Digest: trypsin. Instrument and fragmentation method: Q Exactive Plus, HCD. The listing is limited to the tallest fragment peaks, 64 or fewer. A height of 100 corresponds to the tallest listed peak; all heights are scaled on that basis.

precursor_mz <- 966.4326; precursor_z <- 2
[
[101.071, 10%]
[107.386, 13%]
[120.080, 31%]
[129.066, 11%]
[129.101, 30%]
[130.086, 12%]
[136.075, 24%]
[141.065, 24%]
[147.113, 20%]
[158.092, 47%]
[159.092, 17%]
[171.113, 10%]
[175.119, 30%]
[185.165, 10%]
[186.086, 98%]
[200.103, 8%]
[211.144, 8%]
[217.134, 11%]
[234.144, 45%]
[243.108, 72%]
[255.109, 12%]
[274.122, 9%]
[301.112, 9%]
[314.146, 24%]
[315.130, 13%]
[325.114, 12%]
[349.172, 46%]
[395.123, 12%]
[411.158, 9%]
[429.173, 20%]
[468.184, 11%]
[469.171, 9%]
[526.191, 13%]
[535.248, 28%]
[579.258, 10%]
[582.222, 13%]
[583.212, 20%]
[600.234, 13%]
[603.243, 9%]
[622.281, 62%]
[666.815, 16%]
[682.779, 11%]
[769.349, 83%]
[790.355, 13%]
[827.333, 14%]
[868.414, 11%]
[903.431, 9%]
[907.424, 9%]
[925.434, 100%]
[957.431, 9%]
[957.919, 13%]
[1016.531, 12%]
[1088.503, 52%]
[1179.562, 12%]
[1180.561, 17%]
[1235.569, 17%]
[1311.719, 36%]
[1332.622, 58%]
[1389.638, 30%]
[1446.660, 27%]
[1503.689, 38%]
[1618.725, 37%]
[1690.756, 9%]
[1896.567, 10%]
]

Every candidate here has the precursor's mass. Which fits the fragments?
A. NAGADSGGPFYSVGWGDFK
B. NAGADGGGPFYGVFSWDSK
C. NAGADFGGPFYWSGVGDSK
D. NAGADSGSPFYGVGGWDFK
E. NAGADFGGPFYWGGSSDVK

The answer is B.

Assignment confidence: 99%
Ion assignments: int. AG-CO 101.071 | imm. F 120.080 | int. AG 129.066 | y1-H2O 129.101 | y1-NH3 130.086 | imm. Y 136.075 | y1 147.113 | a2 158.092 | imm. W 159.092 | b2 186.086 | int. AGA 200.103 | y2 234.144 | b3 243.108 | int. GADG 301.112 | b4 314.146 | int. AGAD 315.130 | y3 349.172 | b5-H2O 411.158 | b5 429.173 | b6-H2O 468.184 | b6-NH3 469.171 | b7-NH3 526.191 | y4 535.248 | b8-H2O 582.222 | b8-NH3 583.212 | b8 600.234 | y5 622.281 | y11 2+ 666.815 | y6 769.349 | b10-NH3 827.333 | y7 868.414 | y8-H2O 907.424 | y8 925.434 | precursor-H2O 2+ 957.431 | precursor-NH3 2+ 957.919 | y9 1088.503 | y10 1235.569 | y11 1332.622 | y12 1389.638 | y13 1446.660 | y14 1503.689 | y15 1618.725